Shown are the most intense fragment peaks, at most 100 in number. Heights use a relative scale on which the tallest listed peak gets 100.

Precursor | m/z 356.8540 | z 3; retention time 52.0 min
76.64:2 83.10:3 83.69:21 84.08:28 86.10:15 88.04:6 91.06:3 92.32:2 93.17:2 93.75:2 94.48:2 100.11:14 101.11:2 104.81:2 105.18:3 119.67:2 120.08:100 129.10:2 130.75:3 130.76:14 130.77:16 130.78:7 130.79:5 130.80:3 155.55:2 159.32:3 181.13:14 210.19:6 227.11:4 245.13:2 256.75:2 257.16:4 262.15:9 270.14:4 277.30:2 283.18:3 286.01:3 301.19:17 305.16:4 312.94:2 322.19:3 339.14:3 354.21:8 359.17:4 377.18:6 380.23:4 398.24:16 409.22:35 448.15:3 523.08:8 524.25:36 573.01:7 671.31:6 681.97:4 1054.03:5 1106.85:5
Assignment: KTAPFDSRF
Assignment confidence: 99%
Alternative assignments: none close
Chemical formula: C49H73N13O14
Mass error: +0.2 ppm
Share of listed intensity explained: 55%
Bonds covered: 5 of 8
Taxon: Homo sapiens
Order taken from the database: K1-A3, R8-F9
Labelled peaks: 120.08 = imm. F, 524.25 = y4+, 409.22 = y3+, 84.08 = imm. K-NH3, 301.19 = b3+, 398.24 = b4+, 88.04 = imm. D, 671.31 = y5+, 380.23 = b4-H2O+, 305.16 = y2-NH3+, 270.14 = TAP internal, 359.17 = DSR internal, 283.18 = b3-H2O+, 322.19 = y2+, 245.13 = PF internal, 101.11 = a1+

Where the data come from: The origin of the sample is Homo sapiens. The sample: material: leukemic blasts; clinical group: acute myeloid leukemia; extract: MHC class I peptides. A protease was not used on the sample before the peptides were measured. Spectra were acquired on Q Exactive HF.